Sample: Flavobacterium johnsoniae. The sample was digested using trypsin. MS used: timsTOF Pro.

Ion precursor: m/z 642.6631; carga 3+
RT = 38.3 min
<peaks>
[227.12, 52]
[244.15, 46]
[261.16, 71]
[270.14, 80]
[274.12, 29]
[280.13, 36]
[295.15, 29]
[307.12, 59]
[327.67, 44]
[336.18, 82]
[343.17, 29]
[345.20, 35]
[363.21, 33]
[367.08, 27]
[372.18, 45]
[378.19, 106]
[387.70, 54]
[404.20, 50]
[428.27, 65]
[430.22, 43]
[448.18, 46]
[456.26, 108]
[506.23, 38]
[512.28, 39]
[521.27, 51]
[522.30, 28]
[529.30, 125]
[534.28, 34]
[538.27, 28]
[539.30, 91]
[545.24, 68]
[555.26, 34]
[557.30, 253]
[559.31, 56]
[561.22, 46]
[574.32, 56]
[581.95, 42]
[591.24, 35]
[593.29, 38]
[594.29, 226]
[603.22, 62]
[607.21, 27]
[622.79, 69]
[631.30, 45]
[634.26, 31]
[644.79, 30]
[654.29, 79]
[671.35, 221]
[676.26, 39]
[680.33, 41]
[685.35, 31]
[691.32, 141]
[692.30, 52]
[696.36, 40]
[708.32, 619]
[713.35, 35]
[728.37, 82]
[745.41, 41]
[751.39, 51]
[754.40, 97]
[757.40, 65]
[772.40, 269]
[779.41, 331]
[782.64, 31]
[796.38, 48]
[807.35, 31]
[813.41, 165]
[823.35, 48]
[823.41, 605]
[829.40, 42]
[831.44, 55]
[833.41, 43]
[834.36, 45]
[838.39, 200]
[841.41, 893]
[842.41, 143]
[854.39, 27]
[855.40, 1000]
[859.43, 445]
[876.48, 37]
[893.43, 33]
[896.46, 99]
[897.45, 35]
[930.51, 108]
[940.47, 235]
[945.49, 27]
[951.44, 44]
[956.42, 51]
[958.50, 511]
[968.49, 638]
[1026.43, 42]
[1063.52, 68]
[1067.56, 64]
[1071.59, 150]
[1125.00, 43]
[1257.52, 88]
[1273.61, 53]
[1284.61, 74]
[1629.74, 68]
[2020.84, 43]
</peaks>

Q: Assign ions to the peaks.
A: 261.16 y2 +NK | 594.29 y5 +GFE | 708.32 y6 +N | 855.40 y7 +F | 968.49 y8 +I | 1067.56 y9 +V | 534.28 y9²⁺ | 685.35 y12²⁺ +NTS | 343.17 b3 +RGE | 456.26 b4 +L | 557.30 b5 +T | 671.35 b6 +N | 336.18 b6²⁺ | 772.40 b7 +T | 859.43 b8 +S | 430.22 b8²⁺ | 958.50 b9 +V | 1071.59 b10 +I | 833.41 b15²⁺ | 372.18 y3-H2O | 951.44 y8-NH3 | 539.30 b5-H2O | 378.19 b7-NH3²⁺ | 841.41 b8-H2O | 842.41 b8-NH3 | 831.44 a8 | 448.18 int NGFE

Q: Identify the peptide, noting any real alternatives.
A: RGELTNTSVIFNGFENK [almost certain, 99%]

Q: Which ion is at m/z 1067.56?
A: Peak m/z 1067.56 -> y9: the last 9 residues (VIFNGFENK), charge 1+.

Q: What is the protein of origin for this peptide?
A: non-specific protein-tyrosine kinase (wzc, A5FN22), residues 760 to 776.

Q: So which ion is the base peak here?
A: Peak at m/z 855.40, assigned y7: the last 7 residues (FNGFENK), charge 1+.